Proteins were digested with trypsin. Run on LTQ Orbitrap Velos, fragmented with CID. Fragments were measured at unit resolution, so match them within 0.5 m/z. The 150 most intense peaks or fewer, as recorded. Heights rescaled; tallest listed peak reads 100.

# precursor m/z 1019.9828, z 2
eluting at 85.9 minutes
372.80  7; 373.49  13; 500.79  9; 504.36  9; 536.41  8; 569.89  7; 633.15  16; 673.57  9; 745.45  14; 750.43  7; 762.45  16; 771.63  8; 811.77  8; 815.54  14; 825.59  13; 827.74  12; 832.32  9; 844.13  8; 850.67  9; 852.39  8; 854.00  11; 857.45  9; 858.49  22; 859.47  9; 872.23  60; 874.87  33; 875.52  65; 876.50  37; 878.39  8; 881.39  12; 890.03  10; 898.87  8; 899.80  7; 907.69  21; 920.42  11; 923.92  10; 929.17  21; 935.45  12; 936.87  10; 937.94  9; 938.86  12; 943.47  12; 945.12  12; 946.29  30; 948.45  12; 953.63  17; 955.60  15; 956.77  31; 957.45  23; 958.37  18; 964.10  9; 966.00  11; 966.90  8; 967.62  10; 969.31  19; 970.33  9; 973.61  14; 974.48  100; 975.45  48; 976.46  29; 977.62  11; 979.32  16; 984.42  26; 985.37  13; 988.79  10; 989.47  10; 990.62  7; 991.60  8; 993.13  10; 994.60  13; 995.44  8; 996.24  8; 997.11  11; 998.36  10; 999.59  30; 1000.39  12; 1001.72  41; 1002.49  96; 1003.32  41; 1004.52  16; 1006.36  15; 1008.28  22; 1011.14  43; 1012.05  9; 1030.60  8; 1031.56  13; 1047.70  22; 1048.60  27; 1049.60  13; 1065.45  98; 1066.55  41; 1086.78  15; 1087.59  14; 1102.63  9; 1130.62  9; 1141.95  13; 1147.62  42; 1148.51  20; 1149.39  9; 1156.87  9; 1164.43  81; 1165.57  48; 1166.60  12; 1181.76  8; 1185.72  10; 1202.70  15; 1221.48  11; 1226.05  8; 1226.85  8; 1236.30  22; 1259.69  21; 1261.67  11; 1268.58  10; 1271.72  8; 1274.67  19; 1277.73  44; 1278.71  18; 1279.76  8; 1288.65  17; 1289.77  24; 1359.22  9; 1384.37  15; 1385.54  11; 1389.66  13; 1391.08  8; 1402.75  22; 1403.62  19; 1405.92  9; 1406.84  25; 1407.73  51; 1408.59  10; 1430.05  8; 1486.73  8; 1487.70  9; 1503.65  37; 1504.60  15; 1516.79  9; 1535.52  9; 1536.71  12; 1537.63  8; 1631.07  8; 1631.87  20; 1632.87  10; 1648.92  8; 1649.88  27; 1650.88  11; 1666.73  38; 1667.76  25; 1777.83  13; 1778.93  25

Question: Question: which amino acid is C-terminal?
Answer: Glutamate, i.e. E.

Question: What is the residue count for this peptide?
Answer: It contains 17 residues.

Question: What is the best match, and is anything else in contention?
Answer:
1) VC[Carbamidomethyl]IYTNSNIVLEEIENE, 99%

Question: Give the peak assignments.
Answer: y(4) 504.36; y(5) 633.15; y(6) 762.45; y(7) 875.52; y(8) 974.48; y(11) 1288.65; y(12) 1402.75; y(13) 1503.65; y(14) 1666.73; b(4) 536.41; b(9) 1065.45; b(10) 1164.43; b(11) 1277.73; b(12) 1406.84; b(14) 1648.92; b(15) 1777.83; y(11)-17 1271.72; b(8)-17 935.45; b(11)-18 1259.69; b(12)-17 1389.66; parent-18^2 1011.14; y(7) 13C 876.50; y(8) 13C 975.45; b(9) 13C 1066.55; b(10) 13C 1165.57; b(11) 13C 1278.71; y(12) 13C 1403.62; y(13) 13C 1504.60; y(14) 13C 1667.76

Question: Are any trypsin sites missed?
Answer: No missed cleavages.

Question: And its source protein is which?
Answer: ATP-dependent protease subunit HslV (hslV, Q57209), residues 166 to 182.

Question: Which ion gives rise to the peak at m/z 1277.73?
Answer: That peak, m/z 1277.73, is b(11): the first 11 residues (VCIYTNSNIVL), charge 1+.